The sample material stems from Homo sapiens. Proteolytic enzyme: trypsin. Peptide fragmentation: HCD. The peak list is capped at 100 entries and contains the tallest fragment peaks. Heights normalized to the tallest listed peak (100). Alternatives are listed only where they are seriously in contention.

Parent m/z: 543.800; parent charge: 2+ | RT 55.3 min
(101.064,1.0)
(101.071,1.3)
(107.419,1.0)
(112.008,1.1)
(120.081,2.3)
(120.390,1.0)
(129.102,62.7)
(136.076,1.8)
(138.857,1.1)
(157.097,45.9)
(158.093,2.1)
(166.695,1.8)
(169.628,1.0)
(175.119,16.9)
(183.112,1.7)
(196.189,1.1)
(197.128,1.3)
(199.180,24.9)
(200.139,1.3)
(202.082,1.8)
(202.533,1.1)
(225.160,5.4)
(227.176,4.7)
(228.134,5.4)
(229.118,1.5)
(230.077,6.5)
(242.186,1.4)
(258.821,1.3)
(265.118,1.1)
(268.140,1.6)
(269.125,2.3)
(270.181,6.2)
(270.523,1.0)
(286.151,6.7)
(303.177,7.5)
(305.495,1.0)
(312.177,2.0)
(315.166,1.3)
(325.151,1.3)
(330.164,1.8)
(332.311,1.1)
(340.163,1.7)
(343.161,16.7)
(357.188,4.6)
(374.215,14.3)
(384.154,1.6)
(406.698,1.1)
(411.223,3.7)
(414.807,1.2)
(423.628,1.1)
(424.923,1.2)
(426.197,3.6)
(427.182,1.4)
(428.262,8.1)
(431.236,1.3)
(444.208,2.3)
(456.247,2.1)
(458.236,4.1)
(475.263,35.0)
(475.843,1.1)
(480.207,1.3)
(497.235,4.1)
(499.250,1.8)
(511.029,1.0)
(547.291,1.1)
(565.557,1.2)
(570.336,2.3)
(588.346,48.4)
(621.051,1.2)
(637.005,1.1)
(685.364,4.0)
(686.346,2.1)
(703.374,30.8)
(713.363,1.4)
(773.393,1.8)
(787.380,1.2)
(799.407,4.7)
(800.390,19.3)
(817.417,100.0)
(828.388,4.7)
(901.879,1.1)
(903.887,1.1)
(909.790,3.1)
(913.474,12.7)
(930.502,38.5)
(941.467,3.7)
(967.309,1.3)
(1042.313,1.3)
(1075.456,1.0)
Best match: [Carbamyl]-LINDLTAQR - secure, 99%
Modifications: carbamylation on the N-terminus | Formula: C45H79N15O16 | Monoisotopic mass: 1085.5829 Da | Backbone bonds with an ion: 8 of 8 | Measured neutral mass: 1085.585 Da
Peaks accounted for: imm(Q) = 101.071, a1 = 129.102, b1 = 157.097, y1-NH3 = 158.093, y1 = 175.119, internal IN-CO = 200.139, internal ND-CO = 202.082, internal IN = 228.134, internal DL = 229.118, internal ND = 230.077, a2 = 242.186, b2 = 270.181, y2-NH3 = 286.151, y2 = 303.177, internal DLT = 330.164, internal IND = 343.161, y3-NH3 = 357.188, y3 = 374.215, internal NDLT = 444.208, internal INDL = 456.247, y4-NH3 = 458.236, y4 = 475.263, b4 = 499.250, y5-H2O = 570.336, y5 = 588.346, y6-H2O = 685.364, y6-NH3 = 686.346, y6 = 703.374, y7-H2O = 799.407, y7-NH3 = 800.390, y7 = 817.417, y8-NH3 = 913.474, y8 = 930.502